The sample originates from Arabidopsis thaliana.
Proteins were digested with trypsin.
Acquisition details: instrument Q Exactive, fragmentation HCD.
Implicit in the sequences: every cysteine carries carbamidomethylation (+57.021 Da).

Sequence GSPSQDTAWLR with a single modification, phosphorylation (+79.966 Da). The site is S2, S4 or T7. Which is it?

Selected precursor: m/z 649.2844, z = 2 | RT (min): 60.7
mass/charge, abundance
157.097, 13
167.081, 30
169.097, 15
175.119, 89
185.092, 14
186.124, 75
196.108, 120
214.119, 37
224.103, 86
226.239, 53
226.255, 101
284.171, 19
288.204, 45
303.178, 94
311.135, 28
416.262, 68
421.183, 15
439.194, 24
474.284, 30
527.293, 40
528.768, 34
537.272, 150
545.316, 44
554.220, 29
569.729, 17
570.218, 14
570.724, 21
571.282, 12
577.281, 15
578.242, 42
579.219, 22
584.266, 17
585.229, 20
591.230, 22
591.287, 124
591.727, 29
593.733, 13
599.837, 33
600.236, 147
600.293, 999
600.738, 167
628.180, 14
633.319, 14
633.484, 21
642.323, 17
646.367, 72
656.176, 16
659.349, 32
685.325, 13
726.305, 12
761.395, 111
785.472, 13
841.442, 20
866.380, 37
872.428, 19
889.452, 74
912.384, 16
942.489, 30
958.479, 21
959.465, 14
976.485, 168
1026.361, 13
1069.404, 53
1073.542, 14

S2, not S4, is consistent with y9^2+ at 537.272, y8 at 976.485 and y9 at 1073.542. Ion(s) y9^2+ at 537.272, y6 at 761.395 and y8 at 976.485: match for S2, no match for T7. GS[Phospho]PSQDTAWLR, with S2 as the site.

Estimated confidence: 0.99
What each peak is: 175.119 = y1; 288.204 = y2; 474.284 = y3; 545.316 = y4; 646.367 = y5; 761.395 = y6; 889.452 = y7; 976.485 = y8; 1073.542 = y9; 537.272 = y9^2+; 872.428 = y7-NH3; 958.479 = y8-H2O; 959.465 = y8-NH3; 224.103 = b3-H3PO4; 311.135 = b4-H3PO4; 439.194 = b5-H3PO4; 554.220 = b6-H3PO4; 726.305 = b8-H3PO4; 912.384 = b9-H3PO4; 600.293 = parent-H3PO4^2+; 157.097 = internal-PS-CO; 167.081 = internal-PS-H2O; 185.092 = internal-PS